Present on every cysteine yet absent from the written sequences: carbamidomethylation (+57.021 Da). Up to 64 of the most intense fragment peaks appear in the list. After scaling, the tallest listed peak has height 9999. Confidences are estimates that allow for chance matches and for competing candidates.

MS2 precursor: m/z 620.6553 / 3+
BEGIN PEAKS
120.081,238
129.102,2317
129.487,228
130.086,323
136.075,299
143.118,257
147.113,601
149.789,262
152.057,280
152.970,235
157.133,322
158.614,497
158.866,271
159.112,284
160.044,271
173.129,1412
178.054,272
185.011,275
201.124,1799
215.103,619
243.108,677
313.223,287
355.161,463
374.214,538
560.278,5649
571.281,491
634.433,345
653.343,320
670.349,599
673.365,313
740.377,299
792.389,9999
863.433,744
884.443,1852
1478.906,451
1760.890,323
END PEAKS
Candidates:
1. SLQNQVVDIAPEQYQK: 0.90
Modifications: none
Elemental formula: C81H130N22O28
Monoisotopic mass: 1858.9425 Da
Precursor error: +0.8 ppm
Backbone bonds with an ion: 7 of 15
From protein: Protein YhjJ (yhjJ, P37648)
Species: Escherichia coli
Peak labels: y1-H2O 129.102, y1-NH3 130.086, imm(Y) 136.075, y1 147.113, a2 173.129, b2 201.124, int(VD) 215.103, int(QN) 243.108, int(PEQ) 355.161, b5 571.281, b6 670.349, y6 792.389, y7 863.433, b8 884.443

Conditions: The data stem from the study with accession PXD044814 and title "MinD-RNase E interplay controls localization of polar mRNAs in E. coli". The biological material was derived from Escherichia coli. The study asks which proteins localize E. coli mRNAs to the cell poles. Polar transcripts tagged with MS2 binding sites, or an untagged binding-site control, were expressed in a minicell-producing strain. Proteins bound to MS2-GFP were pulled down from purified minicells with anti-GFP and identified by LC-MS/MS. Sample conditions: strain: chi1488 (minicell-producing); material: minicells (cell poles); extract: anti-GFP pull-down of MS2-GFP-bound RNA, on-bead tryptic digest. Proteins were subjected to digestion with trypsin. MS/MS acquired on Q Exactive Plus. Processing: isotope clusters collapsed and converted to charge 1; other peaks left as measured.